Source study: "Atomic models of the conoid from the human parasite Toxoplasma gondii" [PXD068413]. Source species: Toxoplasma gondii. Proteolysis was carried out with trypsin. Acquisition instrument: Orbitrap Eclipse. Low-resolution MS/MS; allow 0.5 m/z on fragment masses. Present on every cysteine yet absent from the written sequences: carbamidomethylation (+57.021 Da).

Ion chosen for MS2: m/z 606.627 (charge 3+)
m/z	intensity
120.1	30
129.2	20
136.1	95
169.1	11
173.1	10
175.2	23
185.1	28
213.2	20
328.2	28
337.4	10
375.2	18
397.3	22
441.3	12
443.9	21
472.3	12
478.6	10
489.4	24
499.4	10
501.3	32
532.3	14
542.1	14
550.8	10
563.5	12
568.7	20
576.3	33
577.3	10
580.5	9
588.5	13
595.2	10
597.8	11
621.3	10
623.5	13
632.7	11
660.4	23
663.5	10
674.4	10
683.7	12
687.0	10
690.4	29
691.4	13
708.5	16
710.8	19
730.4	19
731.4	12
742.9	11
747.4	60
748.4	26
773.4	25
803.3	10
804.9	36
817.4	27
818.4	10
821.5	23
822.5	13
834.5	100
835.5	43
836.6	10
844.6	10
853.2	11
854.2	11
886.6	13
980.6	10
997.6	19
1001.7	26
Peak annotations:
175.2,y1
375.2,y3
489.4,y4
576.3,y5
690.4,y6
747.4,y7
834.5,y8
997.6,y9
499.4,y9++
853.2,y15++
674.4,b6
821.5,b7
472.3,y4-NH3
730.4,y7-NH3
441.3,b4-NH3
173.1,a2
120.1,imm. F
136.1,imm. Y
577.3,y5 M+1
691.4,y6 M+1
748.4,y7 M+1
835.5,y8 M+1
First choice: ISKEESFYSGNSNSLR, 0.99
Share of listed intensity explained: 49%; Cleavages seen: 10 of 15; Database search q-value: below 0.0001; Neutral mass: 1816.859 Da; Order not shown by the fragments: S2-S6, S14-L15